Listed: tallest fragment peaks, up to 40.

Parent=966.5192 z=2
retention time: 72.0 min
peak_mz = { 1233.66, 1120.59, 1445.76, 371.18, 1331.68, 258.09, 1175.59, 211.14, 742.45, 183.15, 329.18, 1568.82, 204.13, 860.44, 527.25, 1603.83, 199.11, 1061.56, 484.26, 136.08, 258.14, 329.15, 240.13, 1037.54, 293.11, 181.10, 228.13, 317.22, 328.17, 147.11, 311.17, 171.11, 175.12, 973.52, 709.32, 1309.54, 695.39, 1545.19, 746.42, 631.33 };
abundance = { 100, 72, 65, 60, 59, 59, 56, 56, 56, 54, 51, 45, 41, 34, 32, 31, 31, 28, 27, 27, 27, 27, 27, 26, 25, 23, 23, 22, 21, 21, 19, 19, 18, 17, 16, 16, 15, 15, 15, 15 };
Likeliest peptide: EKAPC(cam)IIFIDELDAIGK
Assignment confidence: 0.60
Alternatives: EKAPC(cam)IIFIDEIDAIGK (prob. 0.30)
Leucine and isoleucine cannot be told apart here.
Neutral mass: 1931.024 Da
Matched peaks under the best match:
* 147.11 = y1
* 204.13 = y2
* 317.22 = y3
* 860.44 = y8
* 973.52 = y9
* 1120.59 = y10
* 258.14 = b2
* 329.18 = b3
* 240.13 = b2-H2O
* 311.17 = b3-H2O
* 371.18 = PC(cam)I internal
* 484.26 = PC(cam)II internal
* 631.33 = PC(cam)IIF internal
Another precursor seems to contribute: HYAPLLNLDLTIVQGDGQNESSC(cam)LDK/3 at m/z 967.47, with b6 695.39, y6 709.32, b9 1037.54, y12 1309.54

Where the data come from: Sample details: organism: Treponema phagedenis; material: cell pellet. Cleavage enzyme: trypsin. Recorded on Q Exactive.